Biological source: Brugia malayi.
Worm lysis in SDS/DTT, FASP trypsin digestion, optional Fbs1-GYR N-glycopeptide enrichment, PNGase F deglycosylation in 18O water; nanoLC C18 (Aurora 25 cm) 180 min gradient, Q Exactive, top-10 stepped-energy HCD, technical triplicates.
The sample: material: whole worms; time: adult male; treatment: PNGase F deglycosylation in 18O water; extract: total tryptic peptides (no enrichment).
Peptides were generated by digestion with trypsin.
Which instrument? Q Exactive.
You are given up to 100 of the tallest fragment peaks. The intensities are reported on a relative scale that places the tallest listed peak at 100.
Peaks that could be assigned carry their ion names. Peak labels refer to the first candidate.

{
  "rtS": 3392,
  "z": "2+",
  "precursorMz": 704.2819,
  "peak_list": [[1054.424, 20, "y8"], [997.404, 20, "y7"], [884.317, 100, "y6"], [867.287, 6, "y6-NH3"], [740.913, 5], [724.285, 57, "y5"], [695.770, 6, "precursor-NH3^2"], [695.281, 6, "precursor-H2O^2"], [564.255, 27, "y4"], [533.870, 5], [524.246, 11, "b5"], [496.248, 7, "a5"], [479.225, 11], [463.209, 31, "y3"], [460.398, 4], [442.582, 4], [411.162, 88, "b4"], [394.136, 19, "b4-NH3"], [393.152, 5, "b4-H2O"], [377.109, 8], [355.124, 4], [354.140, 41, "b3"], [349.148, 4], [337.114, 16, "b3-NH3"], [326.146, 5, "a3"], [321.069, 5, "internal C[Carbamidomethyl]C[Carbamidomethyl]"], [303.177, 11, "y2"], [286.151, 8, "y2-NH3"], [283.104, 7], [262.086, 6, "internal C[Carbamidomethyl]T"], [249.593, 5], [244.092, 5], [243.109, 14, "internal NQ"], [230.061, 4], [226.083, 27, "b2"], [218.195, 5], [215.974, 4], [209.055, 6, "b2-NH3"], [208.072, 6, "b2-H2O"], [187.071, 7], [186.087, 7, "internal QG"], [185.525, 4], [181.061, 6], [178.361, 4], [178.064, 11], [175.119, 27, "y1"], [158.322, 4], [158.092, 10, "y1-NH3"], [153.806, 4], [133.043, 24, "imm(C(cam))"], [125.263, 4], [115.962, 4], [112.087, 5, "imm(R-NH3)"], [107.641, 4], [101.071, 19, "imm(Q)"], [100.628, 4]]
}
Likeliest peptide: [Gln->pyro-Glu]-QNQGLC[Carbamidomethyl]C[Carbamidomethyl]TC[Carbamidomethyl]QR
Match confidence: 0.99
Mass error: +0.2 ppm | Share of listed intensity explained: 83% | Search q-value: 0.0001 | Precursor neutral mass: 1406.549 Da | Stretches of unproven order: Q1-N2